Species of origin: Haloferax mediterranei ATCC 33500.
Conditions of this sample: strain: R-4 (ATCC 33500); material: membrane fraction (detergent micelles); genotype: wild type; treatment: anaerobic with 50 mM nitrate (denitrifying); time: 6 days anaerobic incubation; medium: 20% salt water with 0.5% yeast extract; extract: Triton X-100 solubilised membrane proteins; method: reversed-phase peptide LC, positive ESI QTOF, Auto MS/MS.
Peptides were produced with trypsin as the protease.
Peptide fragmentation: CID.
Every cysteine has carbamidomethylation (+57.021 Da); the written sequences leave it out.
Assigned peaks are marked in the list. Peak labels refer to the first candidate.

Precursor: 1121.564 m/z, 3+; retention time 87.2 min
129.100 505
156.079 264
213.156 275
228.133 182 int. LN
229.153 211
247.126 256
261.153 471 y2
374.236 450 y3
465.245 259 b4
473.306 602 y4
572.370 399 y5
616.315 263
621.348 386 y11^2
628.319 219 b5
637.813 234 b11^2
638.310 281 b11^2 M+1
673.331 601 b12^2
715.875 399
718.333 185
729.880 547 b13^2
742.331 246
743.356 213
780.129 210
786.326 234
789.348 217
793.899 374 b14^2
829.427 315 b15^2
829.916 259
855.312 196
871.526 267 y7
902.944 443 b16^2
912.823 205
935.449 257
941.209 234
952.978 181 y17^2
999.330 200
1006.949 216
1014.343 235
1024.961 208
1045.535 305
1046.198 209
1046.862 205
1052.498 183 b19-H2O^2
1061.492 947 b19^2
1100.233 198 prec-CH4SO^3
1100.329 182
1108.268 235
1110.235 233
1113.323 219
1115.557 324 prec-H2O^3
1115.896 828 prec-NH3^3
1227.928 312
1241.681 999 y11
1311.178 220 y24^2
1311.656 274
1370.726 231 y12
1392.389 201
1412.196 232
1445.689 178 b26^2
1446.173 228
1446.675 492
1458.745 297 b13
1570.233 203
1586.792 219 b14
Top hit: IDVHYNPGHIQAIQAM[+15.9949]STEPTGDWLVVLNK, 99%
Modified residues: oxidation on M16 | Theoretical neutral mass: 3361.6765 Da | Protein: Nitrous-oxide reductase (nosZ, I3R9L6) | Protein positions: 457-486 | Observed mass: 3361.670 Da